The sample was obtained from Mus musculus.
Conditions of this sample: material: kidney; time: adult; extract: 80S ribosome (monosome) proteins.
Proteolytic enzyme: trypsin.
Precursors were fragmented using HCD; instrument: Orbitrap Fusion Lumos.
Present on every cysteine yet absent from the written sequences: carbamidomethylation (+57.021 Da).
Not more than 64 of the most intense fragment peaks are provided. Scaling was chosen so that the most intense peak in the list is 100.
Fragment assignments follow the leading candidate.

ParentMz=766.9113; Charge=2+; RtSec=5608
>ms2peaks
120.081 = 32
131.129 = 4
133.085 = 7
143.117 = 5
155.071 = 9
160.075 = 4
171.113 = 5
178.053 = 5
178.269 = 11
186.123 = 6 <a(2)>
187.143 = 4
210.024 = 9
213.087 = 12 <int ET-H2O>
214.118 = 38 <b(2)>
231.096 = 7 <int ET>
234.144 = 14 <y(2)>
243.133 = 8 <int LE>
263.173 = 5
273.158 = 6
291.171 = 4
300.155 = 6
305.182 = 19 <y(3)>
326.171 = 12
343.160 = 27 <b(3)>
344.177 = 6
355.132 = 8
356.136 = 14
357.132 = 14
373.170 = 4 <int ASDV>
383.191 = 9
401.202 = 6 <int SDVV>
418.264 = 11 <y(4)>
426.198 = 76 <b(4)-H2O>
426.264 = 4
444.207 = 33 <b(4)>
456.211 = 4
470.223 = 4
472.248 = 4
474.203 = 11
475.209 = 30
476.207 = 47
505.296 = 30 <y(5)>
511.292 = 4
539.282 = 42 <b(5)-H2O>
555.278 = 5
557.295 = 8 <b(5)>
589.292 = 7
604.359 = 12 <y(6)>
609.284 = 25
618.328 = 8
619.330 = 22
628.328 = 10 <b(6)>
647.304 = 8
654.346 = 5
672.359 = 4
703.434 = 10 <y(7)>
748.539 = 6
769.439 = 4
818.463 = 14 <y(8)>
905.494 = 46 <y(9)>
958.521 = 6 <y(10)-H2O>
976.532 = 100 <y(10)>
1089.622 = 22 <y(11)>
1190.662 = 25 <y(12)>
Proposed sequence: (carb)-GLETIASDVVSLASK
Match confidence: high
Molecular formula: C65H113N17O25; Theoretical neutral mass: 1531.8094 Da; Share of listed intensity explained: 61%; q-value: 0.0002; Protein's organism: Mus musculus; Order not fixed by the main ion series: G1-L2, S14-K15